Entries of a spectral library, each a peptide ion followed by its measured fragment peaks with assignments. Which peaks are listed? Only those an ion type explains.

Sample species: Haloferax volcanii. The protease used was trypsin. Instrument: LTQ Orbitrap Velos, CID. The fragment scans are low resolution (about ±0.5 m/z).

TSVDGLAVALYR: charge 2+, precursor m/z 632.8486
{692.48, 100%} <y6>
{621.44, 83%} <y5>
{522.33, 64%} <y4>
{623.67, 63%} <precursor-H2O++>
{977.56, 49%} <y9>
{555.27, 40%} <b6-H2O>
{693.48, 35%} <y6 13C>
{338.18, 28%} <y2>
{862.58, 28%} <y8>
{451.31, 28%} <y3>
{1076.70, 27%} <y10>
{725.44, 26%} <b8-H2O>
{805.62, 23%} <y7>
{573.28, 22%} <b6>
{863.64, 20%} <y8 13C>
{796.48, 18%} <b9-H2O>
{927.66, 17%} <b10>
{743.45, 17%} <b8>
{523.52, 15%} <y4 13C>
{403.21, 15%} <b4>
{978.66, 14%} <y9 13C>
{442.21, 11%} <b5-H2O>
{644.46, 10%} <b7>
{582.59, 9%} <y11++>
ID confidence: confident